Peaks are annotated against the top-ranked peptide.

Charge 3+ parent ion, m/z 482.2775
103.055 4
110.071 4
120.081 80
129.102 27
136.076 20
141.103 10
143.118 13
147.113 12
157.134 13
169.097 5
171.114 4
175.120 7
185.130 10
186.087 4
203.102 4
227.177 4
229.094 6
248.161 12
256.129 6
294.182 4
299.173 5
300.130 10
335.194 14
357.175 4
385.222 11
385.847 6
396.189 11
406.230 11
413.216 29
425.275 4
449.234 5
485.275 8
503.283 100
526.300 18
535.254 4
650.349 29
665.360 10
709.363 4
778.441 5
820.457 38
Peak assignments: 147.113 [y1]; 248.161 [y2]; 335.194 [y3]; 406.230 [y4]; 503.283 [y5]; 650.349 [y6]; 820.457 [y8]; 185.130 [b2]; 299.173 [b3]; 413.216 [b4]; 526.300 [b5]; 129.102 [y1-H2O]; 485.275 [y5-H2O]; 396.189 [b4-NH3]; 665.360 [b7-NH3]; 778.441 [b8-NH3]; 157.134 [a2]; 385.222 [a4]; 141.103 [int(PA-CO)]; 143.118 [int(GL-CO)]; 169.097 [int(PA)]; 171.114 [int(GL)]; 186.087 [int(AN)]; 229.094 [int(NN)]; 256.129 [int(PAS)]; 300.130 [int(ANN)]; 357.175 [int(PAST)]; 120.081 [Imm-F]
Assignment: IANNLVGLFPASTK
Match probability: 99%
Alternative assignments: nothing close
Calculated monoisotopic mass: 1443.8086 Da | Share of listed intensity explained: 88% | Bond coverage: 11 of 13 | Measured neutral mass: 1443.811 Da | Residues whose order the peaks leave open: I1-A2, G7-L8

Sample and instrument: The sample was sourced from Verticillium dahliae JR2. Sample conditions: strain: JR2; material: mycelium; medium: potato dextrose medium; time: 72 h growth; extract: GFP-Trap affinity pull-down. The protease used was trypsin. Source instrument: Q Exactive HF. Note that fragments of known charge are reported as if singly charged.